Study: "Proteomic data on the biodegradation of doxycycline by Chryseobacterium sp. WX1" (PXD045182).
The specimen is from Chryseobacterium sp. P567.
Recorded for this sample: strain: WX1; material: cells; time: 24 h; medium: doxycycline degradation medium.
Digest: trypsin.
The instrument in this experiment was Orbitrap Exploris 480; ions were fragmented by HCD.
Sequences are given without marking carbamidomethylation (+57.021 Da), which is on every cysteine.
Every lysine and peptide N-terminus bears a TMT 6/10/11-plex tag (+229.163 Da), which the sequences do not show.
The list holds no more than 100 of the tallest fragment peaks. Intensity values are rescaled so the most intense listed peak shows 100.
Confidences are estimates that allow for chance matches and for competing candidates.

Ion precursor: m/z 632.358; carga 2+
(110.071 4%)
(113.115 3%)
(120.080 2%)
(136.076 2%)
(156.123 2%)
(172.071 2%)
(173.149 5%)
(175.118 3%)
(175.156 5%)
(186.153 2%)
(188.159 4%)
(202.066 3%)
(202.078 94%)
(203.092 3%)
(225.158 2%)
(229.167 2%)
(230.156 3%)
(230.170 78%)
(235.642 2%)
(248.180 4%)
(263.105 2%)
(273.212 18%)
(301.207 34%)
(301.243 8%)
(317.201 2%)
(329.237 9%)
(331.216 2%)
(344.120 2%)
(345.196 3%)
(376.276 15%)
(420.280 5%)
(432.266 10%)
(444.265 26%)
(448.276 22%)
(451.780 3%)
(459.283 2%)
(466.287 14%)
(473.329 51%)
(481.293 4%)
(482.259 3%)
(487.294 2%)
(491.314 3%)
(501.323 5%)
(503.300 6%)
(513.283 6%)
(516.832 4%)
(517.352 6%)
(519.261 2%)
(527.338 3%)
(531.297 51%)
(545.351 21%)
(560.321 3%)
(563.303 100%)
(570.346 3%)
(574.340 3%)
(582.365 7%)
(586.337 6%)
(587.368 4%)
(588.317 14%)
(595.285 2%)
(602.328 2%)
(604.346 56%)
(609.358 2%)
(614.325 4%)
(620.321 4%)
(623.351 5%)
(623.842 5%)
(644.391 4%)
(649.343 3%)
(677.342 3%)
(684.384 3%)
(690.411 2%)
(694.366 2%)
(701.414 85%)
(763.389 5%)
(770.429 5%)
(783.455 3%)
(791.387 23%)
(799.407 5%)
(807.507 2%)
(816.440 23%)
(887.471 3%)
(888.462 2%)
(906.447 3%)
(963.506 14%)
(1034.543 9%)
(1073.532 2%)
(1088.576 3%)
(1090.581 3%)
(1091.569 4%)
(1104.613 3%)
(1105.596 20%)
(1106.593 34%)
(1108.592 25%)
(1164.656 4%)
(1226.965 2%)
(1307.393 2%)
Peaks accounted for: 120.08: Imm-F | 230.17: whole tag | 273.21: a1 | 301.21: b1 | 344.12: internal-N(deam)GGN | 376.28: y1 | 420.28: a2 | 448.28: b2 | 473.33: y2 | 482.26: y7 2+ | 563.30: b3 | 570.35: y3-NH3 | 587.37: y3 | 620.32: b4 | 623.35: p-H2O 2+ | 623.84: p-NH3 2+ | 644.39: y4 | 677.34: b5 | 684.38: y5-NH3 | 701.41: y5 | 763.39: a6 | 791.39: b6 | 799.41: y6-NH3 | 816.44: y6 | 963.51: y7
Peptide matches: {"AFN(deam)GGNPK": 0.99}
Modified residues: deamidation on N3
Calculated monoisotopic mass: 1262.7025 Da
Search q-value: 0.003
Neutral mass: 1262.701 Da